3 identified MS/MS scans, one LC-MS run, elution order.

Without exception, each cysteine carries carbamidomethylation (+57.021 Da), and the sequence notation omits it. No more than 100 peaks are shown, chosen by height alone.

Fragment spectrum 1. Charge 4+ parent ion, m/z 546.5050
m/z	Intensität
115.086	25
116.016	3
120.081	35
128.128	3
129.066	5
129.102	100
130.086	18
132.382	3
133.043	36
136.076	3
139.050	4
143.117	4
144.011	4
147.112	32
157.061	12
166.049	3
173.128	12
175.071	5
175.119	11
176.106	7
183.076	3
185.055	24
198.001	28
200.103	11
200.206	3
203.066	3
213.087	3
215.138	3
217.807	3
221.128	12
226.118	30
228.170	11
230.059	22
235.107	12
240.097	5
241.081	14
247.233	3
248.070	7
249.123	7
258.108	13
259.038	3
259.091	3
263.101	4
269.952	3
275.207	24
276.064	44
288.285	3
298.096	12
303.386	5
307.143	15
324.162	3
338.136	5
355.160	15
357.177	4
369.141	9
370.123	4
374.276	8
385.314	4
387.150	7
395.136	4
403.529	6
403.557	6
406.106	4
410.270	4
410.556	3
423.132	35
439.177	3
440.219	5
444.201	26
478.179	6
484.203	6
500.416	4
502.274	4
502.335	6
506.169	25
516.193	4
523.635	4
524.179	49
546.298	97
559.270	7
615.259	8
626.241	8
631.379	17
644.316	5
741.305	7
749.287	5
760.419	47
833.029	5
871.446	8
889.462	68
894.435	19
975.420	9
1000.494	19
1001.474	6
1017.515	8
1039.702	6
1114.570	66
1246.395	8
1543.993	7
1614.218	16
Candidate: DSEKVPHSNTITDDSIHCK
Reliability: strong, 90%
Elemental formula: C89H143N27O35S
Order not shown by the fragments: D1-S2, E3-V5, P6-I11, T12-D14, S15-I16
Annotation:
147.112 y_1
307.143 y_2
444.201 y_3
644.316 y_5
975.420 y_8
203.066 b_2
559.270 b_5
129.102 y_1-H2O
130.086 y_1-NH3
185.055 b_2-H2O
175.071 a_2
133.043 Imm-C(cam)
Likely also present: CDFTPQEEEQVKK/3 at m/z 546.59, with y_2 275.207, b_2 276.064, y_3 374.276, b_3 423.132, y_4 502.335, b_4 524.179, y_5 631.379, b_6 749.287, y_6 760.419, y_7 889.462, y_8 1017.515, y_9 1114.570

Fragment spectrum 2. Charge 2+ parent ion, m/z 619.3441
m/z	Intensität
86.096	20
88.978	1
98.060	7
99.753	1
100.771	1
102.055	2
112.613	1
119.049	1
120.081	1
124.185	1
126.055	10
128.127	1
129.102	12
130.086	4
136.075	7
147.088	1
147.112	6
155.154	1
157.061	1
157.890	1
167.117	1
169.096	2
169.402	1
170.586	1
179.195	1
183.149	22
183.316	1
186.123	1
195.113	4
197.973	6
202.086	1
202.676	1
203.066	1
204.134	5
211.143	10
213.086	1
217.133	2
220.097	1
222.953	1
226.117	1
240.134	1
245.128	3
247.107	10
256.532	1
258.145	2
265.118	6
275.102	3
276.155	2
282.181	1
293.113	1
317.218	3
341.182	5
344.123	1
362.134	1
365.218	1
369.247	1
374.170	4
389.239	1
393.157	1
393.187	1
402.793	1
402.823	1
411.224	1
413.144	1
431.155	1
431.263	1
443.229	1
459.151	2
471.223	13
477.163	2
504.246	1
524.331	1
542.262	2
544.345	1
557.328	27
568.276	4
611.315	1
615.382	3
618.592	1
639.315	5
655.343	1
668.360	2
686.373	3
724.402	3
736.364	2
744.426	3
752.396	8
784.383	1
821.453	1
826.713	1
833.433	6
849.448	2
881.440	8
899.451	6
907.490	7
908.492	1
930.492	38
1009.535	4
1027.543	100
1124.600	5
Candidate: LPPPFEPAIEK
Reliability: very strong, 99%
Elemental formula: C60H92N12O16
Taxon: Schistosoma mansoni
Order not shown by the fragments: P7-A8
Annotation:
147.112 y_1
276.155 y_2
389.239 y_3
557.328 y_5
686.373 y_6
833.433 y_7
930.492 y_8
1027.543 y_9
1124.600 y_10
211.143 b_2
849.448 b_8
129.102 y_1-H2O
130.086 y_1-NH3
258.145 y_2-H2O
668.360 y_6-H2O
1009.535 y_9-H2O
183.149 a_2
821.453 a_8
167.117 internal PP-CO
169.096 internal PA
195.113 internal PP
217.133 internal PF-CO
245.128 internal PF
282.181 internal PAI
374.170 internal PFE
411.224 internal EPAI
471.223 internal PPFE
542.262 internal PFEPA
568.276 internal PPPFE
639.315 internal PPFEPA
655.343 internal PFEPAI
86.096 Imm-L/I
102.055 Imm-E
120.081 Imm-F
Likely also present: EYSDLPDKYEALNLGK/3 at m/z 618.98, with y_2 204.134, b_2 293.113, y_3 317.218, y_4 431.263, y_5 544.345, y_6 615.382, y_7 744.426, y_8 907.490

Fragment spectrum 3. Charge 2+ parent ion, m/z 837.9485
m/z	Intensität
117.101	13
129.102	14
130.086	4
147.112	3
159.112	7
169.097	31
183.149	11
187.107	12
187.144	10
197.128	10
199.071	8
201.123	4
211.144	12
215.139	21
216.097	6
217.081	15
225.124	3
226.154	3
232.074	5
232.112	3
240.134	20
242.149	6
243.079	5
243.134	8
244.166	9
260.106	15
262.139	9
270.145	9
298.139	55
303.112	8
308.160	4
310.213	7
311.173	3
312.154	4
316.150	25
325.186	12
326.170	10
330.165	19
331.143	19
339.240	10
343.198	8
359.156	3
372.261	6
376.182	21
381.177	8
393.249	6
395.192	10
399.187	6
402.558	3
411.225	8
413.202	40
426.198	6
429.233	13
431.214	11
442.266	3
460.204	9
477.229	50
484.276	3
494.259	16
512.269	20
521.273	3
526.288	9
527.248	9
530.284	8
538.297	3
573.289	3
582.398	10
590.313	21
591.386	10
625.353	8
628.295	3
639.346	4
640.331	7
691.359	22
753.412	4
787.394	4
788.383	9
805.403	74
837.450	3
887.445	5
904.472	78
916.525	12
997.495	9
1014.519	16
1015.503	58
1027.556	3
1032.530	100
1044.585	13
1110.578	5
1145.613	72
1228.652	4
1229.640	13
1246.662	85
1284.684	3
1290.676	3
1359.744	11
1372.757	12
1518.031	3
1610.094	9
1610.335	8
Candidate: VSELTIQVNTLTNDK
Reliability: very strong, 99%
Elemental formula: C71H123N19O27
Order not shown by the fragments: V1-S2
Annotation:
147.112 y_1
262.139 y_2
376.182 y_3
477.229 y_4
590.313 y_5
691.359 y_6
805.403 y_7
904.472 y_8
1032.530 y_9
1145.613 y_10
1246.662 y_11
1359.744 y_12
187.107 b_2
316.150 b_3
429.233 b_4
530.284 b_5
129.102 y_1-H2O
130.086 y_1-NH3
359.156 y_3-NH3
460.204 y_4-NH3
573.289 y_5-NH3
787.394 y_7-H2O
788.383 y_7-NH3
887.445 y_8-NH3
1014.519 y_9-H2O
1015.503 y_9-NH3
1228.652 y_11-H2O
1229.640 y_11-NH3
169.097 b_2-H2O
298.139 b_3-H2O
411.225 b_4-H2O
512.269 b_5-H2O
625.353 b_6-H2O
753.412 b_7-H2O
159.112 a_2
187.144 internal LT-CO
197.128 internal LT-H2O
199.071 internal SE-H2O
215.139 internal LT
216.097 internal NT
217.081 internal SE
225.124 internal EL-H2O
242.149 internal IQ
243.134 internal EL
312.154 internal SEL-H2O
325.186 internal TIQ-H2O
330.165 internal SEL
343.198 internal TIQ
431.214 internal SELT
442.266 internal TIQV
Likely also present: VCAAPINPSDINTIQGNYPIKPK/3 at m/z 837.44, with y_2 244.166, b_2 260.106, b_3 331.143, y_3 372.261, y_5 582.398, y_8 916.525, y_9 1044.585, y_12 1372.757

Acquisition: This sample is of Schistosoma mansoni origin. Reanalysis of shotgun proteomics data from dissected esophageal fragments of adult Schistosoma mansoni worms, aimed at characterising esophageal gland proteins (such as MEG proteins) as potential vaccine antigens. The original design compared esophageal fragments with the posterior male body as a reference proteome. Sample conditions: material: esophageal fragment of adult worm; time: adult, 45 days after mouse infection. Proteins were cut into peptides with trypsin. For these measurements the instrument was Q Exactive HF.